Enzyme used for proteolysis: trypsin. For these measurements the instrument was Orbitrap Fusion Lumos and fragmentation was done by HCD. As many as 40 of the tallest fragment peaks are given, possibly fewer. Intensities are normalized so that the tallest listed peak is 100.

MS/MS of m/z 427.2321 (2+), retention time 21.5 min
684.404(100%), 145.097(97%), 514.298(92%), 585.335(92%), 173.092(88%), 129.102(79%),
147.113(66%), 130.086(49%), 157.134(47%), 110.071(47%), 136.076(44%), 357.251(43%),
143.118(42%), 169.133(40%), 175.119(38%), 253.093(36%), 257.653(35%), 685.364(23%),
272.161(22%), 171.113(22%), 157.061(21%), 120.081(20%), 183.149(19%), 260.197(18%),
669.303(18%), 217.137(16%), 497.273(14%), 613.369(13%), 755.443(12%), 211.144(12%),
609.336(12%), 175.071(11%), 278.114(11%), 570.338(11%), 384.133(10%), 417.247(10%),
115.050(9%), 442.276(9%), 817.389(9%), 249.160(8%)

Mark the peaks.
Imm-H (110.071), y1-H2O (129.102), y1-NH3 (130.086), y1 (147.113), a2 (217.137), y2 (260.197), y3 (357.251), y5 (609.336)

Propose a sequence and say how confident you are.
* LMHDPLK [0.99]

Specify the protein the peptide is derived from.
Dual E2 ubiquitin-conjugating enzyme/E3 ubiquitin-protein ligase BIRC6 (BIRC6, Q9NR09), residues 1893 to 1899.

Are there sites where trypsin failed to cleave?
None were missed.

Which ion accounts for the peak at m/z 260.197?
The ion observed at m/z 260.197 is y2. It represents the last 2 residues (LK), charge 1+.